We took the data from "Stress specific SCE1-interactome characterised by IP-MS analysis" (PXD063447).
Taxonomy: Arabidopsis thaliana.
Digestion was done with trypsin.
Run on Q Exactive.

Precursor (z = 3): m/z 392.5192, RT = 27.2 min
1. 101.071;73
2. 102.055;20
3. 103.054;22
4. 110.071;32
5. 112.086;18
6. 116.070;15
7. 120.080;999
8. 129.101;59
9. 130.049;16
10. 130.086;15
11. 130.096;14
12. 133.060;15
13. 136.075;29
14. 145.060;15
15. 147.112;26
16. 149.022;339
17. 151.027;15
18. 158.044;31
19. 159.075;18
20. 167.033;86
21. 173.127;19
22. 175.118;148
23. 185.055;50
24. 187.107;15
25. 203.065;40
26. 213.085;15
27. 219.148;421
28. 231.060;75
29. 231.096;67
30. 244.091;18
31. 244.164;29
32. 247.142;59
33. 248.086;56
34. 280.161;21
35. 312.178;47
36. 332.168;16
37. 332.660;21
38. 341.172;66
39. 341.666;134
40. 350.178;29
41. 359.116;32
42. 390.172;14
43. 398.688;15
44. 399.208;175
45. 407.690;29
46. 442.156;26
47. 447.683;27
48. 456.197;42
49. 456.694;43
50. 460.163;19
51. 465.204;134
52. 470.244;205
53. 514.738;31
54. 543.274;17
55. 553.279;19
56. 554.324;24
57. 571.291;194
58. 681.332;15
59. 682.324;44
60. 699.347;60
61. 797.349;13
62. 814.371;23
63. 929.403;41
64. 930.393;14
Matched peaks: no ion series assigned
Top hit: not identified